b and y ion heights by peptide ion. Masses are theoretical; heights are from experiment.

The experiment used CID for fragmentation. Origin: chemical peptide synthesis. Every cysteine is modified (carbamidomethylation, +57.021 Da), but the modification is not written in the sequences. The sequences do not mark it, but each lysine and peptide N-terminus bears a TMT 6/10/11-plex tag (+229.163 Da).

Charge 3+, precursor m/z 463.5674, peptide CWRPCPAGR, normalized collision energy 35
* 175.12 -> 0.140 [y1];
* 200.62 -> 0.030 [y4²⁺];
* 232.14 -> 0.030 [y2];
* 280.63 -> 0.010 [y5²⁺];
* 303.18 -> 0.050 [y3];
* 329.16 -> 0.140 [y6²⁺];
* 366.69 -> 0.580 [b3²⁺];
* 390.20 -> 0.310 [b1];
* 400.23 -> 0.700 [y4];
* 407.21 -> 0.090 [y7²⁺];
* 415.22 -> 0.040 [b4²⁺];
* 495.24 -> 0.300 [b5²⁺];
* 500.25 -> 0.250 [y8²⁺];
* 543.76 -> 0.060 [b6²⁺];
* 560.26 -> 0.140 [y5];
* 576.28 -> 0.260 [b2];
* 579.28 -> 0.570 [b7²⁺];
* 607.79 -> 1.000 [b8²⁺];
* 657.31 -> 0.870 [y6];
* 732.38 -> 0.020 [b3]

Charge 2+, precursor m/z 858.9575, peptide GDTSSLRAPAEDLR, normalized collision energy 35
* 288.20 -> 0.470 [y2];
* 386.20 -> 0.010 [y7²⁺];
* 402.22 -> 0.080 [b2];
* 403.23 -> 0.040 [y3];
* 532.27 -> 0.020 [y4];
* 607.83 -> 0.010 [y11²⁺];
* 658.35 -> 0.420 [y12²⁺];
* 700.36 -> 0.050 [y6];
* 715.87 -> 0.110 [y13²⁺];
* 771.40 -> 0.110 [y7];
* 790.41 -> 0.020 [b6];
* 946.52 -> 0.050 [b7];
* 1017.55 -> 0.030 [b8];
* 1314.69 -> 0.070 [b11];
* 1315.70 -> 0.100 [y12];
* 1429.71 -> 1.000 [b12];
* 1430.72 -> 0.510 [y13];
* 1542.80 -> 0.040 [b13]

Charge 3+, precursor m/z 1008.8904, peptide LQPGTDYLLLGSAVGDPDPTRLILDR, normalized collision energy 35
* 343.25 -> 0.020 [b1];
* 471.31 -> 0.080 [b2];
* 492.30 -> 0.780 [y8²⁺];
* 516.31 -> 0.010 [y4];
* 598.34 -> 1.000 [y10²⁺];
* 629.40 -> 0.030 [y5];
* 841.46 -> 0.080 [b6];
* 954.53 -> 0.020 [y18²⁺];
* 983.60 -> 0.030 [y8];
* 1092.60 -> 0.080 [y20²⁺];
* 1117.61 -> 0.030 [b8];
* 1195.68 -> 0.060 [y10];
* 1229.15 -> 0.010 [y23²⁺];
* 1230.69 -> 0.040 [b9];
* 1255.18 -> 0.020 [b22²⁺];
* 1277.68 -> 0.190 [y24²⁺];
* 1311.72 -> 0.010 [b23²⁺];
* 1341.71 -> 0.010 [y25²⁺];
* 1343.78 -> 0.030 [b10];
* 1367.73 -> 0.010 [y12];
* 1400.80 -> 0.010 [b11];
* 1425.78 -> 0.160 [b25²⁺];
* 1487.83 -> 0.020 [b12];
* 1558.87 -> 0.010 [b13];
* 1657.94 -> 0.020 [b14];
* 1829.98 -> 0.560 [b16]

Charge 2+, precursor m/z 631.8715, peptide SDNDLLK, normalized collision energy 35
* 317.20 -> 0.050 [b1];
* 359.24 -> 0.030 [y4²⁺];
* 376.28 -> 0.370 [y1];
* 416.26 -> 0.010 [y5²⁺];
* 432.23 -> 0.550 [b2];
* 473.77 -> 0.060 [y6²⁺];
* 489.36 -> 0.180 [y2];
* 546.27 -> 0.140 [b3];
* 602.44 -> 1.000 [y3];
* 661.30 -> 0.990 [b4];
* 717.47 -> 0.110 [y4];
* 774.38 -> 0.260 [b5];
* 831.51 -> 0.420 [y5];
* 887.47 -> 0.240 [b6];
* 946.54 -> 0.100 [y6]

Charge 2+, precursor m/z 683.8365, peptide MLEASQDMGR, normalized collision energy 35
* 232.14 -> 0.010 [y2];
* 361.21 -> 0.160 [b1];
* 363.18 -> 0.760 [y3];
* 474.29 -> 0.130 [b2];
* 478.21 -> 0.030 [y4];
* 603.34 -> 0.310 [b3];
* 606.27 -> 0.030 [y5];
* 674.37 -> 0.300 [b4];
* 693.30 -> 0.040 [y6];
* 761.41 -> 0.080 [b5];
* 764.34 -> 0.260 [y7];
* 889.47 -> 0.070 [b6];
* 893.38 -> 0.140 [y8];
* 1004.49 -> 1.000 [b7];
* 1006.46 -> 0.260 [y9];
* 1135.53 -> 0.060 [b8];
* 1192.55 -> 0.070 [b9]

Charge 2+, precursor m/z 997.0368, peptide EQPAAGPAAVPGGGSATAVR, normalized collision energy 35
* 359.21 -> 0.120 [b1];
* 486.27 -> 0.020 [y11²⁺];
* 487.27 -> 0.330 [b2];
* 584.32 -> 0.050 [b3];
* 655.36 -> 0.200 [b4];
* 661.36 -> 0.010 [y7];
* 718.38 -> 0.020 [y8];
* 726.40 -> 0.270 [b5];
* 753.90 -> 0.020 [y18²⁺];
* 775.41 -> 0.030 [y9];
* 783.42 -> 0.220 [b6];
* 872.46 -> 1.000 [y10];
* 880.47 -> 0.010 [b7];
* 951.51 -> 0.130 [b8];
* 971.53 -> 0.160 [y11];
* 1022.55 -> 0.300 [b9];
* 1042.56 -> 0.100 [y12];
* 1113.60 -> 0.020 [y13];
* 1121.62 -> 0.540 [b10];
* 1210.65 -> 0.270 [y14];
* 1267.68 -> 0.410 [y15];
* 1332.71 -> 0.010 [b13];
* 1338.71 -> 0.150 [y16];
* 1409.75 -> 0.050 [y17];
* 1506.80 -> 0.480 [y18];
* 1634.86 -> 0.050 [y19];
* 1818.95 -> 0.030 [b19]

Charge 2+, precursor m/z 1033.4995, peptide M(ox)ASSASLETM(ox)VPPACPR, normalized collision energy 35
* 377.21 -> 0.020 [b1];
* 432.20 -> 0.060 [y3];
* 448.24 -> 0.020 [b2];
* 503.24 -> 0.010 [y4];
* 535.27 -> 0.020 [b3];
* 600.29 -> 0.070 [y5];
* 622.31 -> 0.020 [b4];
* 693.34 -> 0.050 [b5];
* 697.35 -> 1.000 [y6];
* 780.38 -> 0.040 [b6];
* 796.41 -> 0.120 [y7];
* 845.40 -> 0.010 [y16²⁺];
* 893.46 -> 0.050 [b7];
* 943.45 -> 0.060 [y8];
* 1022.50 -> 0.040 [b8];
* 1044.50 -> 0.100 [y9];
* 1123.55 -> 0.040 [b9];
* 1173.54 -> 0.090 [y10];
* 1270.59 -> 0.070 [b10];
* 1286.62 -> 0.050 [y11];
* 1369.65 -> 0.280 [b11];
* 1373.66 -> 0.080 [y12];
* 1444.69 -> 0.040 [y13];
* 1531.72 -> 0.040 [y14];
* 1618.76 -> 0.040 [y15];
* 1634.80 -> 0.030 [b14];
* 1689.79 -> 0.040 [y16];
* 1794.83 -> 0.010 [b15]